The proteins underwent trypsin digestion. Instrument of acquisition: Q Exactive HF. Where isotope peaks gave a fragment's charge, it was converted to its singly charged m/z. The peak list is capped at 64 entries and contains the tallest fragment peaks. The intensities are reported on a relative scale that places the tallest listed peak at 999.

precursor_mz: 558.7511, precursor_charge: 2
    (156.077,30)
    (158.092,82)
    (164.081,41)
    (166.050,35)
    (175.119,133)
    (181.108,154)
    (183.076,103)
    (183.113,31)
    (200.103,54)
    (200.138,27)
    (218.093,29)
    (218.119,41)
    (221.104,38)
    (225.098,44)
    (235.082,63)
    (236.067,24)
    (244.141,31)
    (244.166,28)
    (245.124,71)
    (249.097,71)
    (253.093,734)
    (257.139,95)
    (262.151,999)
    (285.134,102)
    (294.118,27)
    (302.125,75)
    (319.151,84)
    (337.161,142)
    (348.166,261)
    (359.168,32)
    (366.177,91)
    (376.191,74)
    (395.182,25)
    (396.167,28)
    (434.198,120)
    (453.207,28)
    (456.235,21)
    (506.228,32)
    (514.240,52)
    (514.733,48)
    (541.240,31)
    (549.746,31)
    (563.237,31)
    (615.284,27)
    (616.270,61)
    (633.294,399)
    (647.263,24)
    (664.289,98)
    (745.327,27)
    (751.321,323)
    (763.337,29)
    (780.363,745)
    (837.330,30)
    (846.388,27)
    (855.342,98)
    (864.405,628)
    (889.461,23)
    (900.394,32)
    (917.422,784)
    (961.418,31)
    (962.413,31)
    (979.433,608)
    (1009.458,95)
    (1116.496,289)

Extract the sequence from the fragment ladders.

At charge 2+, a precursor m/z of 558.7511 gives a neutral mass of 1115.488 Da.

y ions read from the C-terminal end; the starting point is water plus a proton (19.018):
y1 175.119: +156.101 = R
y2 262.151: +87.032 = S
y4 434.198: +172.047 = a gap that may be D + G (this step gives no order)
y5 563.237: +129.039 = E
y6 664.289: +101.052 = T
y7 751.321: +87.032 = S
y8 864.405: +113.084 = L/I
y9 979.433: +115.028 = D
From the last y ion to the whole peptide (MH+): 137.06 = H

Here is the b series, read from the N-terminus and starting from a proton (1.007):
b2 253.093: +252.086 = a gap that may be D + H (this step gives no order)
b3 366.177: +113.084 = L/I
b4 453.207: +87.030 = S
b ion 855.342: +402.135 = a gap, not read here
MH+ minus water minus the last b ion: 243.14 = a gap that may be R + S (this step gives no order)

Together the steps give HDLSTE[gap 172.047]SR, with each open stretch written as its mass. Read L as L or I.

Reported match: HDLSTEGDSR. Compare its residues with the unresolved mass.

172.047: GD, 172.048 by calculation
The whole peptide comes to 1115.484 Da, against 1115.488 measured.

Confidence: very strong
Fragment ions: 262.151 -> y2+; 253.093 -> b2+; 864.405 -> y8+; 979.433 -> y9+; 751.321 -> y7+; 1116.496 -> p+; 348.166 -> b3-H2O+; 175.119 -> y1+; 434.198 -> y4+; 855.342 -> b8+; 664.289 -> y6+; 366.177 -> b3+; 158.092 -> y1-NH3+; 245.124 -> y2-NH3+; 235.082 -> b2-H2O+; 225.098 -> a2+; 359.168 -> y3-H2O+; 549.746 -> p-H2O++; 962.413 -> y9-NH3+; 961.418 -> y9-H2O+; 563.237 -> y5+; 244.141 -> y2-H2O+; 837.330 -> b8-H2O+; 453.207 -> b4+; 846.388 -> y8-H2O+; 647.263 -> y6-NH3+